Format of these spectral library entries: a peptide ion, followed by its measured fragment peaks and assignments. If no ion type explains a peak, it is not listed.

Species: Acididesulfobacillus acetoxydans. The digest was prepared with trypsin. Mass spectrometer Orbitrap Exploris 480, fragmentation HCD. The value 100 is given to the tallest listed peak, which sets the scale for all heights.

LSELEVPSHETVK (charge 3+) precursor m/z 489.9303
• 102.055 12 (imm E)
• 110.072 15 (imm H)
• 129.103 26 (y1-H2O)
• 130.087 5 (y1-NH3)
• 147.114 13 (y1)
• 173.129 21 (a2)
• 183.114 8 (b2-H2O)
• 189.088 8 (int. SE-CO)
• 197.130 6 (int. VP)
• 199.073 4 (int. SE-H2O)
• 201.124 20 (b2)
• 215.140 15 (int. EL-CO)
• 217.083 21 (int. SE)
• 225.125 5 (int. EL-H2O)
• 243.135 28 (int. EL)
• 312.157 8 (b3-H2O)
• 330.167 17 (b3)
• 354.169 7 (int. ELE-H2O)
• 372.179 8 (int. ELE)
• 399.214 22 (y7²⁺)
• 448.746 7 (y8²⁺)
• 451.194 6 (int. PSHE)
• 459.210 15 (int. SELE)
• 504.268 5 (y9-H2O²⁺)
• 552.248 5 (int. PSHET)
• 569.814 5 (y10²⁺)
• 613.333 7 (y5)
• 700.364 9 (y6)
• 779.404 10 (y7-H2O)
• 797.419 100 (y7)
• 896.485 19 (y8)
• 1007.517 4 (y9-H2O)
• 1025.525 12 (y9)
• 1138.621 5 (y10)
Probability correct: 99%

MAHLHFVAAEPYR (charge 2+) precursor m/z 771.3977
• 110.072 21 (imm H)
• 175.120 12 (y1)
• 340.147 72 (b3)
• 425.233 17 (a4)
• 435.237 25 (y3)
• 453.232 20 (b4)
• 590.291 13 (b5)
• 670.354 29 (y11²⁺)
• 706.362 26 (y6)
• 737.364 10 (b6)
• 805.428 26 (y7)
• 836.432 11 (b7)
• 952.499 46 (y8)
• 1089.548 100 (y9)
• 1107.542 13 (b10)
• 1202.641 31 (y10)
Probability correct: 99%

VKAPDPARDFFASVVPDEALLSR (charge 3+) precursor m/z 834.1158
• 120.081 5 (imm F)
• 175.120 5 (y1)
• 185.130 7 (int. AL)
• 200.141 5 (int. KA)
• 228.169 15 (b2)
• 281.200 6 (b3-H2O)
• 299.209 12 (b3)
• 450.746 25 (y8²⁺)
• 500.281 8 (y9²⁺)
• 511.291 5 (b5)
• 559.363 5 (y5)
• 622.825 4 (b11²⁺)
• 688.395 13 (y6)
• 692.859 11 (b13-H2O²⁺)
• 693.356 11 (b13-NH3²⁺)
• 701.865 18 (b13²⁺)
• 742.395 10 (b14-H2O²⁺)
• 742.892 10 (b14-NH3²⁺)
• 751.401 16 (b14²⁺)
• 800.930 9 (b15²⁺)
• 801.430 11 (b15²⁺ M+1)
• 803.429 6 (y7)
• 900.484 100 (y8)
• 995.531 40 (y18²⁺)
• 999.558 22 (y9)
• 1098.612 7 (y10)
• 1101.580 34 (y20²⁺)
• 1137.095 29 (y21²⁺)
• 1185.634 8 (y11)
• 1501.774 5 (b14)
Probability correct: 99%

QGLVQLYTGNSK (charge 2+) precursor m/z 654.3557
• 101.071 21 (a1)
• 129.103 65 (y1-H2O)
• 136.076 23 (imm Y)
• 147.114 24 (y1)
• 158.093 15 (a2)
• 168.077 17 (b2-H2O)
• 186.088 64 (b2)
• 200.141 13 (int. VQ-CO)
• 228.136 69 (int. VQ)
• 234.146 19 (y2)
• 281.162 13 (b3-H2O)
• 282.147 20 (b3-NH3)
• 299.173 99 (b3)
• 380.230 17 (b4-H2O)
• 381.214 33 (b4-NH3)
• 398.245 16 (b4)
• 405.211 27 (y4)
• 446.733 13 (y8-H2O²⁺)
• 489.231 12 (y5-NH3)
• 506.261 60 (y5)
• 509.278 21 (b5-NH3)
• 622.362 12 (b6-NH3)
• 645.351 99 (p-H2O²⁺)
• 651.317 12 (y6-H2O)
• 669.325 97 (y6)
• 782.409 100 (y7)
• 892.466 16 (y8-H2O)
• 893.438 62 (y8-NH3)
• 910.471 93 (y8)
• 1009.537 51 (y9)
• 1122.620 15 (y10)
Probability correct: 99%

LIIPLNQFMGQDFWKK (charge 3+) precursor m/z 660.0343
• 101.071 10 (imm Q)
• 120.082 39 (imm F)
• 129.103 51 (y1-H2O)
• 130.088 13 (y1-NH3)
• 147.113 11 (y1)
• 183.150 25 (int. IP-CO)
• 199.182 100 (a2)
• 211.146 20 (int. IP)
• 227.177 84 (b2)
• 275.210 14 (y2)
• 325.190 17 (int. PLN)
• 453.249 14 (int. PLNQ)
• 461.285 13 (y3)
• 608.363 17 (y4)
• 714.850 20 (y11²⁺)
• 819.913 86 (y13²⁺)
• 867.462 18 (y14-H2O²⁺)
• 876.458 22 (y14²⁺)
• 876.956 31 (y14²⁺ M+1)
• 908.478 32 (y7)
• 1039.504 25 (y8)
• 1186.576 16 (y9)
Probability correct: 90%

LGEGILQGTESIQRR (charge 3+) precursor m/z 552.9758
• 102.056 10 (imm E)
• 143.119 8 (a2)
• 171.114 21 (b2)
• 173.129 6 (int. SI-CO)
• 175.120 19 (y1)
• 187.072 6 (int. GE)
• 201.125 8 (int. SI)
• 214.156 17 (int. LQ-CO)
• 242.152 7 (int. LQ)
• 244.095 5 (int. GEG)
• 300.158 5 (b3)
• 357.179 5 (b4)
• 452.254 6 (b5-H2O)
• 473.759 16 (y8²⁺)
• 529.279 6 (y9-NH3²⁺)
• 537.792 19 (y9²⁺)
• 547.300 11 (p-NH3³⁺)
• 594.332 51 (y10²⁺)
• 650.873 11 (y11²⁺)
• 679.385 50 (y12²⁺)
• 735.389 5 (y13-NH3²⁺)
• 743.910 32 (y13²⁺)
• 772.417 100 (y14²⁺)
• 929.489 7 (y8-NH3)
Probability correct: 99%